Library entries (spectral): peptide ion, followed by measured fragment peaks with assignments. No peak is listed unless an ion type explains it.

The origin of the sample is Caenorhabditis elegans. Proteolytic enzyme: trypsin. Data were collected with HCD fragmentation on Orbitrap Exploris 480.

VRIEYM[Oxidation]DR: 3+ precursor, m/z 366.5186
120.080	62	b2-NH3^2
136.075	100	immonium Y
175.118	49	y1
239.150	32	b2-NH3
256.175	30	b2
290.145	31	y2
345.184	12	precursor-CH4SO^3
369.259	10	b3
373.179	20	y3-CH4SO
437.177	32	y3
470.305	9	a4
498.301	39	b4
536.245	10	y4-CH4SO
661.365	10	b5
Assignment confidence: high

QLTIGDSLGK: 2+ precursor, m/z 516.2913
129.102	25	y1-H2O
130.086	7	y1-NH3
147.112	15	y1
186.122	7	y2-H2O
187.143	26	LT-CO internal
197.127	28	LT-H2O internal
201.123	6	SL internal
204.133	29	y2
214.154	42	a2
215.136	7	LT internal
224.138	15	b2-H2O
225.122	7	b2-NH3
242.149	12	b2
317.216	8	y3
325.185	9	b3-H2O
326.168	15	b3-NH3
404.249	20	y4
507.283	60	precursor-H2O^2
519.275	6	y5
576.296	100	y6
610.320	6	b6-H2O
689.378	30	y7
697.343	8	b7-H2O
772.419	5	y8-H2O
790.427	60	y8
867.456	5	b9-H2O
903.506	7	y9
Assignment confidence: high

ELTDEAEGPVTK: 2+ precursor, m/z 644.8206
129.102	8	y1-H2O
130.086	6	y1-NH3
147.112	11	y1
197.128	22	PV internal
215.138	100	a2
217.080	27	TD internal
225.123	22	b2-H2O
243.132	30	b2
245.076	13	DE internal
248.160	25	y2
298.175	6	PVT internal
326.172	19	b3-H2O
346.124	17	TDE internal
441.196	11	b4-H2O
444.281	14	y4
501.301	55	y5
570.242	7	b5-H2O
630.342	38	y6
701.380	58	y7
812.409	8	y8-H2O
830.420	36	y8
945.448	44	y9
1046.494	71	y10
Assignment confidence: fairly high

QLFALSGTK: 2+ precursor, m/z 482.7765
120.080	100	immonium F
129.101	25	y1-H2O
130.086	11	y1-NH3
147.112	20	y1
157.133	9	AL-CO internal
185.127	9	AL internal
191.117	12	FA-CO internal
214.154	38	a2
219.112	9	FA internal
224.138	24	b2-H2O
225.122	7	b2-NH3
242.148	12	b2
248.159	15	y2
305.182	11	y3
372.188	30	b3-NH3
392.212	42	y4
473.767	58	precursor-H2O^2
505.295	45	y5
576.332	51	y6
723.400	85	y7
836.484	7	y8
Assignment confidence: high

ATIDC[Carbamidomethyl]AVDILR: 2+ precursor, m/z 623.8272
145.096	25	a2
173.091	22	b2
175.118	34	y1
615.379	24	y5
686.414	22	y6
846.443	37	y7
961.470	100	y8
1074.553	25	y9
Assignment confidence: high